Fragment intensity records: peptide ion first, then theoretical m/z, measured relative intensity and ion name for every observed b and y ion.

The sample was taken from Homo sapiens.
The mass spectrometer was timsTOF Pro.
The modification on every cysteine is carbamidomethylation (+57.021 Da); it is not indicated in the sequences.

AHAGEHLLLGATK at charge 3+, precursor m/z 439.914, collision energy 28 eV
| 209.103 | 398 | (b2),
| 248.160 | 556 | (y2),
| 376.219 | 585 | (y4),
| 415.219 | 684 | (b8++),
| 466.204 | 526 | (b5),
| 489.303 | 450 | (y5),
| 519.801 | 53 | (y10++),
| 555.319 | 1000 | (y11++),
| 602.387 | 684 | (y6),
| 603.263 | 766 | (b6),
| 715.471 | 269 | (y7),
| 716.347 | 316 | (b7)

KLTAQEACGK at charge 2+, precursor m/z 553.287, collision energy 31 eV
| 364.165 | 1000 | (y3),
| 564.245 | 545 | (y5),
| 692.303 | 597 | (y6),
| 763.340 | 974 | (y7),
| 864.388 | 948 | (y8),
| 959.461 | 818 | (b9),
| 977.472 | 818 | (y9)

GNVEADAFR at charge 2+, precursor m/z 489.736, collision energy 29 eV
| 322.187 | 404 | (y2),
| 393.224 | 429 | (y3),
| 508.251 | 242 | (y4),
| 579.289 | 565 | (y5),
| 708.331 | 1000 | (y6),
| 807.400 | 364 | (y7)

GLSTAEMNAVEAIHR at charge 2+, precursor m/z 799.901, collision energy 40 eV
| 625.342 | 1000 | (y5),
| 690.313 | 989 | (b7),
| 724.410 | 617 | (y6),
| 795.447 | 542 | (y7),
| 909.490 | 575 | (y8),
| 1103.504 | 660 | (b11),
| 1169.573 | 192 | (y10)

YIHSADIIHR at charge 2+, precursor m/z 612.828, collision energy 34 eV
| 312.178 | 293 | (y2),
| 414.214 | 82 | (b3),
| 501.246 | 158 | (b4),
| 538.346 | 243 | (y4),
| 653.373 | 423 | (y5),
| 687.310 | 237 | (b6),
| 724.410 | 287 | (y6),
| 800.394 | 177 | (b7),
| 811.442 | 1000 | (y7),
| 948.501 | 170 | (y8)

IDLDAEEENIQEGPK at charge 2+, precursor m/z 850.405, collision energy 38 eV
| 229.118 | 424 | (b2),
| 301.187 | 504 | (y3),
| 342.202 | 226 | (b3),
| 430.230 | 460 | (y4),
| 457.229 | 725 | (b4),
| 528.266 | 344 | (b5),
| 558.288 | 627 | (y5),
| 657.309 | 561 | (b6),
| 671.372 | 242 | (y6),
| 785.415 | 902 | (y7),
| 786.352 | 396 | (b7),
| 914.458 | 252 | (y8),
| 915.394 | 157 | (b8),
| 1029.437 | 121 | (b9),
| 1043.500 | 1000 | (y9),
| 1142.521 | 149 | (b10),
| 1172.543 | 583 | (y10),
| 1243.580 | 417 | (y11),
| 1270.580 | 141 | (b11),
| 1358.607 | 375 | (y12),
| 1399.622 | 170 | (b12),
| 1471.691 | 126 | (y13),
| 1586.718 | 193 | (y14)

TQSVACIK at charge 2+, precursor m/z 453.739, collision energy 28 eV
| 260.197 | 366 | (y2),
| 420.228 | 541 | (y3),
| 491.265 | 1000 | (y4),
| 590.333 | 361 | (y5),
| 647.282 | 196 | (b6),
| 677.365 | 562 | (y6),
| 805.424 | 222 | (y7)

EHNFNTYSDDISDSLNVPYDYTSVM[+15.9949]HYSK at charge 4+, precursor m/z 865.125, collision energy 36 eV
| 528.220 | 738 | (b4),
| 534.267 | 470 | (y4),
| 612.234 | 685 | (b10++),
| 642.263 | 550 | (b5),
| 681.302 | 403 | (y5),
| 712.292 | 1000 | (b12++),
| 743.311 | 658 | (b6),
| 753.832 | 685 | (y12++),
| 780.371 | 282 | (y6),
| 867.403 | 470 | (y7),
| 906.374 | 362 | (b7),
| 916.930 | 389 | (y15++),
| 1061.475 | 631 | (y18++),
| 1108.433 | 429 | (b9),
| 1175.531 | 497 | (y20++),
| 1223.460 | 315 | (b10),
| 1246.541 | 396 | (y10),
| 1506.657 | 289 | (y12)

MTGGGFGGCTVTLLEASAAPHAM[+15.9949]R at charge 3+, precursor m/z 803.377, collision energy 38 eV
| 393.191 | 1000 | (y3),
| 404.160 | 538 | (b5),
| 528.748 | 925 | (y10++),
| 551.228 | 561 | (b6),
| 585.290 | 674 | (y11++),
| 627.303 | 500 | (y5),
| 698.340 | 68 | (y6),
| 741.890 | 826 | (y14++),
| 769.377 | 621 | (y7),
| 792.414 | 295 | (y15++),
| 825.302 | 265 | (b9),
| 856.409 | 743 | (y8),
| 872.429 | 598 | (y16++),
| 900.940 | 553 | (y17++),
| 927.447 | 470 | (y9),
| 929.451 | 493 | (y18++),
| 1056.489 | 811 | (y10),
| 1060.007 | 765 | (y21++),
| 1088.517 | 970 | (y22++),
| 1169.573 | 333 | (y11),
| 1239.550 | 493 | (b13)